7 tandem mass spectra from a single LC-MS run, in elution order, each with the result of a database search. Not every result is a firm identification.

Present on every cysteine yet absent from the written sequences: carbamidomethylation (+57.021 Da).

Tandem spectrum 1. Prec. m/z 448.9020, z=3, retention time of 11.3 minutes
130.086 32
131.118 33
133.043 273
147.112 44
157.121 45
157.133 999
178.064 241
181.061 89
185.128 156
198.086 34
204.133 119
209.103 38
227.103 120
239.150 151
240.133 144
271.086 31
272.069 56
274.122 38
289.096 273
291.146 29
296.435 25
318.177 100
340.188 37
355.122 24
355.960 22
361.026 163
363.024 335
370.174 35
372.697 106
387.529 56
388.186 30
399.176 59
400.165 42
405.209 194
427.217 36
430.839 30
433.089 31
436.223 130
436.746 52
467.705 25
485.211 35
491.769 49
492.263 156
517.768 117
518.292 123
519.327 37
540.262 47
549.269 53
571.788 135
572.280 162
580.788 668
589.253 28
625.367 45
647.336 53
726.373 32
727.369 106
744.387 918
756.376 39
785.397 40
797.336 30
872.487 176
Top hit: unknown

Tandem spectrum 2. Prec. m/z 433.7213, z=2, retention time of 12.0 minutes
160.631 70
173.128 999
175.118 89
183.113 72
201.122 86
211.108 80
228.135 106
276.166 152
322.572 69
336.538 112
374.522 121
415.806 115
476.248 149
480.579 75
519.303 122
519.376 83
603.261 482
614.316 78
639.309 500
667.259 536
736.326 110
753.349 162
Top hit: LNYAETR [0.99]
Formula: C37H59N11O13
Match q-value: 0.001
Protein's organism: Homo sapiens
Annotated peaks:
160.631 70 ?
173.128 999 ?
175.118 89 y1
183.113 72 ?
201.122 86 ?
211.108 80 b2-NH3
228.135 106 b2
276.166 152 y2
322.572 69 ?
336.538 112 ?
374.522 121 ?
415.806 115 ?
476.248 149 y4
480.579 75 ?
519.303 122 ?
519.376 83 ?
603.261 482 ?
614.316 78 ?
639.309 500 y5
667.259 536 ?
736.326 110 y6-NH3
753.349 162 y6

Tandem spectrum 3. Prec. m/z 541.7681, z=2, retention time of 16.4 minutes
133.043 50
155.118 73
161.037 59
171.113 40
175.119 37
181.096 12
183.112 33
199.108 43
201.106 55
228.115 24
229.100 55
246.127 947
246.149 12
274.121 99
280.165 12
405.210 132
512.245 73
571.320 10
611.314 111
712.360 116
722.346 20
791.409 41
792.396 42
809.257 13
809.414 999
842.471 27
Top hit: CIPTVSSYR [0.99]
Formula: C46H75N13O15S
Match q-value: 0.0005
Protein's organism: Homo sapiens
Annotated peaks:
133.043 50 a1
155.118 73 ?
161.037 59 ?
171.113 40 internal-PT-CO
175.119 37 y1
181.096 12 internal-PT-H2O
183.112 33 ?
199.108 43 internal-PT
201.106 55 ?
228.115 24 ?
229.100 55 ?
246.127 947 a2
246.149 12 ?
274.121 99 b2
280.165 12 ?
405.210 132 y7²⁺
512.245 73 y4
571.320 10 ?
611.314 111 y5
712.360 116 y6
722.346 20 ?
791.409 41 y7-H2O
792.396 42 ?
809.257 13 ?
809.414 999 y7
842.471 27 ?

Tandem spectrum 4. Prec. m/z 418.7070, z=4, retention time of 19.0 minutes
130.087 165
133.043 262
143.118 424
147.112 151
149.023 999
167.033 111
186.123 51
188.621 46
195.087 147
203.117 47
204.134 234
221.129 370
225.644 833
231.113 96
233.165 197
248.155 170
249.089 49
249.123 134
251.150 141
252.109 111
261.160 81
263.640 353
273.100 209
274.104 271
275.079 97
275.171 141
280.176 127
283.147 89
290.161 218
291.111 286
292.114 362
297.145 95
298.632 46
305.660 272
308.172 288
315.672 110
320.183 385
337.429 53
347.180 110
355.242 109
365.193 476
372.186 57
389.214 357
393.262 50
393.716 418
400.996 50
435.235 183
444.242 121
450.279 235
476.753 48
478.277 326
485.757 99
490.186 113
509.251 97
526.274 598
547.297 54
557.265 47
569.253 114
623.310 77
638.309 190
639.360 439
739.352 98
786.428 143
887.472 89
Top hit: GLHGICM[Oxidation]TFLHNAGK [0.99]
Formula: C72H114N22O20S2
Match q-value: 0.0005
Protein's organism: Homo sapiens
Annotated peaks:
130.087 165 y1-NH3
133.043 262 imm. C(cam)
143.118 424 a2
147.112 151 y1
149.023 999 ?
167.033 111 ?
186.123 51 y2-H2O
188.621 46 ?
195.087 147 internal-HG
203.117 47 ?
204.134 234 y2
221.129 370 internal-TF-CO
225.644 833 ?
231.113 96 internal-TF-H2O
233.165 197 internal-FL-CO
248.155 170 ?
249.089 49 internal-M[Oxidation]T
249.123 134 internal-TF
251.150 141 internal-LH
252.109 111 internal-HN
261.160 81 internal-FL
263.640 353 y5²⁺
273.100 209 ?
274.104 271 ?
275.079 97 ?
275.171 141 y3
280.176 127 a3
283.147 89 ?
290.161 218 b3-H2O
291.111 286 ?
292.114 362 ?
297.145 95 ?
298.632 46 ?
305.660 272 ?
308.172 288 b3
315.672 110 ?
320.183 385 y6²⁺
337.429 53 ?
347.180 110 b4-H2O
355.242 109 ?
365.193 476 b4
372.186 57 y4-NH3
389.214 357 y4
393.262 50 ?
393.716 418 y7²⁺
400.996 50 ?
435.235 183 y8-H2O²⁺
444.242 121 y8²⁺
450.279 235 a5
476.753 48 ?
478.277 326 b5
485.757 99 ?
490.186 113 ?
509.251 97 y5-NH3
526.274 598 y5
547.297 54 ?
557.265 47 ?
569.253 114 ?
623.310 77 ?
638.309 190 b6
639.360 439 y6
739.352 98 ?
786.428 143 y7
887.472 89 y8

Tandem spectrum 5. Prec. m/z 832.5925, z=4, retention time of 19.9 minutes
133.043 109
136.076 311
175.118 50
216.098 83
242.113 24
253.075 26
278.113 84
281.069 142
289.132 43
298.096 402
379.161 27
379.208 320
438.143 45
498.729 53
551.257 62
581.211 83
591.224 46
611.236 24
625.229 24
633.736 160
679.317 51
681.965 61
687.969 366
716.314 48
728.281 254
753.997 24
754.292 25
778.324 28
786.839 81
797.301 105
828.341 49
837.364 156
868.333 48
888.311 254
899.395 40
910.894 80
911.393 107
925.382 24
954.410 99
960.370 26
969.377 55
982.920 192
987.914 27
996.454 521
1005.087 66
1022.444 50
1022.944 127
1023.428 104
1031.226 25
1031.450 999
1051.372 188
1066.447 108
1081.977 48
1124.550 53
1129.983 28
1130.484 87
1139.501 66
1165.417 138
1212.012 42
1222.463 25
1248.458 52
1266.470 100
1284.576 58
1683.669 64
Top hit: CHPDAFCYNTPGSFTCQCKPGYQGDGFR [0.99]
Formula: C142H199N41O45S4
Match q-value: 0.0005
Protein's organism: Homo sapiens
Annotated peaks:
133.043 109 a1
136.076 311 imm. Y
175.118 50 y1
216.098 83 internal-NT
242.113 24 internal-PGS
253.075 26 ?
278.113 84 internal-YN
281.069 142 ?
289.132 43 internal-CK
298.096 402 b2
379.161 27 internal-YNT
379.208 320 y3
438.143 45 internal-CYN
498.729 53 y9²⁺
551.257 62 y5
581.211 83 b5
591.224 46 internal-PDAFC
611.236 24 ?
625.229 24 b10-NH3²⁺
633.736 160 b10²⁺
679.317 51 y6
681.965 61 ?
687.969 366 y18³⁺
716.314 48 ?
728.281 254 b6
753.997 24 ?
754.292 25 b13²⁺
778.324 28 y13-NH3²⁺
786.839 81 y13²⁺
797.301 105 ?
828.341 49 parent-NH3⁴⁺
837.364 156 y14²⁺
868.333 48 ?
888.311 254 b7
899.395 40 y8
910.894 80 y15²⁺
911.393 107 y15²⁺+i
925.382 24 ?
954.410 99 y16²⁺
960.370 26 ?
969.377 55 ?
982.920 192 y17²⁺
987.914 27 ?
996.454 521 y9
1005.087 66 ?
1022.444 50 y18-H2O²⁺
1022.944 127 y18-NH3²⁺
1023.428 104 ?
1031.226 25 ?
1031.450 999 y18²⁺
1051.372 188 b8
1066.447 108 ?
1081.977 48 y19²⁺
1124.550 53 y10
1129.983 28 y20-H2O²⁺
1130.484 87 y20-NH3²⁺
1139.501 66 ?
1165.417 138 b9
1212.012 42 y21-NH3²⁺
1222.463 25 ?
1248.458 52 b10-H2O
1266.470 100 b10
1284.576 58 y11
1683.669 64 ?

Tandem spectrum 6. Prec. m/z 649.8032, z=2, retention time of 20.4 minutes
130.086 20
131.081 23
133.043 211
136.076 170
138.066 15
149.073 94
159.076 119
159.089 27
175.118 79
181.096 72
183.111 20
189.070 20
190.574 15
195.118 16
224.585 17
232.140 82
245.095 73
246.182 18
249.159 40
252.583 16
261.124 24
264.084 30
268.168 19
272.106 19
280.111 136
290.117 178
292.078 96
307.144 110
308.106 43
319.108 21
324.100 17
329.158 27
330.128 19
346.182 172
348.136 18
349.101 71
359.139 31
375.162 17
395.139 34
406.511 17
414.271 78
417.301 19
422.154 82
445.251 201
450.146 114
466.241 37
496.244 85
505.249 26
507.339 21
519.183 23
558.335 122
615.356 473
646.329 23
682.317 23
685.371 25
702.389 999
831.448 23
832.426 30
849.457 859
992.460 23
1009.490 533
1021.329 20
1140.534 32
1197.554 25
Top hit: TGMCFSGLVNGR [0.99]
Formula: C53H87N17O17S2
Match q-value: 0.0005
Protein's organism: Homo sapiens
Annotated peaks:
130.086 20 ?
131.081 23 a2
133.043 211 imm. C(cam)
136.076 170 ?
138.066 15 ?
149.073 94 ?
159.076 119 b2
159.089 27 ?
175.118 79 y1
181.096 72 ?
183.111 20 ?
189.070 20 internal-GM
190.574 15 ?
195.118 16 ?
224.585 17 ?
232.140 82 y2
245.095 73 ?
246.182 18 ?
249.159 40 ?
252.583 16 ?
261.124 24 ?
264.084 30 internal-MC-CO
268.168 19 ?
272.106 19 b3-H2O
280.111 136 internal-CF-CO
290.117 178 b3
292.078 96 internal-MC
307.144 110 ?
308.106 43 internal-CF
319.108 21 ?
324.100 17 ?
329.158 27 y3-NH3
330.128 19 ?
346.182 172 y3
348.136 18 ?
349.101 71 internal-GMC
359.139 31 ?
375.162 17 ?
395.139 34 internal-CFS
406.511 17 ?
414.271 78 ?
417.301 19 ?
422.154 82 a4
445.251 201 y4
450.146 114 b4
466.241 37 ?
496.244 85 y9-H2O²⁺
505.249 26 y9²⁺
507.339 21 ?
519.183 23 ?
558.335 122 y5
615.356 473 y6
646.329 23 ?
682.317 23 ?
685.371 25 y7-NH3
702.389 999 y7
831.448 23 y8-H2O
832.426 30 y8-NH3
849.457 859 y8
992.460 23 y9-NH3
1009.490 533 y9
1021.329 20 ?
1140.534 32 y10
1197.554 25 y11

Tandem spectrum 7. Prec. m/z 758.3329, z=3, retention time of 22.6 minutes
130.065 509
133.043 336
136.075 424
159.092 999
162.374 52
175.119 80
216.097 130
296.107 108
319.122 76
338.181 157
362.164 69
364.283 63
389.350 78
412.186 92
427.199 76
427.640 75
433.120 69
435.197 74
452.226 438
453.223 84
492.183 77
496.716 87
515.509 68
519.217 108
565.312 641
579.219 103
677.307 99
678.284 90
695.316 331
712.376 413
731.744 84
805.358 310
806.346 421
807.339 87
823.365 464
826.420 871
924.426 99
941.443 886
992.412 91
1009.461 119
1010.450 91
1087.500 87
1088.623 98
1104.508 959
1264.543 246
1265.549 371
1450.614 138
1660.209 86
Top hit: QNHESVQWCYDNFINYR [0.99]
Formula: C100H137N29O31S
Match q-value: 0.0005
Protein's organism: Homo sapiens
Annotated peaks:
130.065 509 ?
133.043 336 imm. C(cam)
136.075 424 imm. Y
159.092 999 imm. W
162.374 52 ?
175.119 80 y1
216.097 130 ?
296.107 108 ?
319.122 76 ?
338.181 157 y2
362.164 69 b3-H2O
364.283 63 ?
389.350 78 ?
412.186 92 b7²⁺
427.199 76 ?
427.640 75 ?
433.120 69 ?
435.197 74 y3-NH3
452.226 438 y3
453.223 84 ?
492.183 77 b4-NH3
496.716 87 b8-NH3²⁺
515.509 68 ?
519.217 108 ?
565.312 641 y4
579.219 103 b5-NH3
677.307 99 b6-H2O
678.284 90 b6-NH3
695.316 331 b6
712.376 413 y5
731.744 84 ?
805.358 310 b7-H2O
806.346 421 b7-NH3
807.339 87 ?
823.365 464 b7
826.420 871 y6
924.426 99 y7-NH3
941.443 886 y7
992.412 91 b8-NH3
1009.461 119 b8
1010.450 91 ?
1087.500 87 y8-NH3
1088.623 98 ?
1104.508 959 y8
1264.543 246 y9
1265.549 371 y9+i
1450.614 138 y10
1660.209 86 ?

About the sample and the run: The sample derives from Homo sapiens. Sample details: strain: HEK293T; material: recombinant protein purified from conditioned medium; genotype: POGLUT2 and POGLUT3 double knockout; protein: FBN2 N-terminal fragment. The sample was digested using trypsin. Mass spectrometer: Q Exactive. Fragmentation method: HCD.